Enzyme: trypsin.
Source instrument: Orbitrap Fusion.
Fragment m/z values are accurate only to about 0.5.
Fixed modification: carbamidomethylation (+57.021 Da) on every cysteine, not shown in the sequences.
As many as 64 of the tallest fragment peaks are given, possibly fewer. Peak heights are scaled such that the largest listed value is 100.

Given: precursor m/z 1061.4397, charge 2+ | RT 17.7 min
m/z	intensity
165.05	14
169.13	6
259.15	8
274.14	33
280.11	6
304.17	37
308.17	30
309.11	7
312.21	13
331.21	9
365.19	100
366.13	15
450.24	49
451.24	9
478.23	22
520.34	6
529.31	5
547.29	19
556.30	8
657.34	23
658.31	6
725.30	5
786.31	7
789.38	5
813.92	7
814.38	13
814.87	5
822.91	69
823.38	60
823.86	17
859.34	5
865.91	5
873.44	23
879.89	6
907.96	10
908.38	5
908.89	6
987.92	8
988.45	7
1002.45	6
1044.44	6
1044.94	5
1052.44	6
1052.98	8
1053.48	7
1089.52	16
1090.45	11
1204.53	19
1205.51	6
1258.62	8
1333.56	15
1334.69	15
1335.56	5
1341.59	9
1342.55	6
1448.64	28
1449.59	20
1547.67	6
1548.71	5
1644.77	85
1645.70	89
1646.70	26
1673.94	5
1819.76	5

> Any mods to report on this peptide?
Negative.

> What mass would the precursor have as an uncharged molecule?
Using (m/z − 1.00728) × 2, the mass is 2120.865 Da.

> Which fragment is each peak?
304.17 = y_2 +ER, 520.34 = y_4 +TD, 657.34 = y_5 +H, 786.31 = y_6 +E, 873.44 = y_7 +S, 1002.45 = y_8 +E, 1089.52 = y_9 +S, 1204.53 = y_10 +D, 1333.56 = y_11 +E, 1448.64 = y_12 +D, 1547.67 = y_13 +V, 1644.77 = y_14 +P, 822.91 = y_14²⁺, 907.96 = y_16²⁺ +GL, 987.92 = y_17²⁺ +C, 308.17 = b_2 +FC, 365.19 = b_3 +G, 478.23 = b_4 +L, 789.38 = b_7 +PVD, 813.92 = y_14-H2O²⁺, 280.11 = a_2, 450.24 = a_4, 547.29 = a_5, 1052.44 = precursor-H2O²⁺, 366.13 = b_3+i, 658.31 = y_5+i, 1090.45 = y_9+i, 1205.51 = y_10+i, 1334.69 = y_11+i, 1449.59 = y_12+i, 1548.71 = y_13+i, 1645.70 = y_14+i

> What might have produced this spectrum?
FCGLPVDEDSESEHTDER
Chance of being right: 0.99

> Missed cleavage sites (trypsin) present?
None present.

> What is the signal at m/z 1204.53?
The peak at m/z 1204.53 is y_10: the last 10 residues (DSESEHTDER), charge 1+.

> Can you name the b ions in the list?
b2, b3, b4 and b7.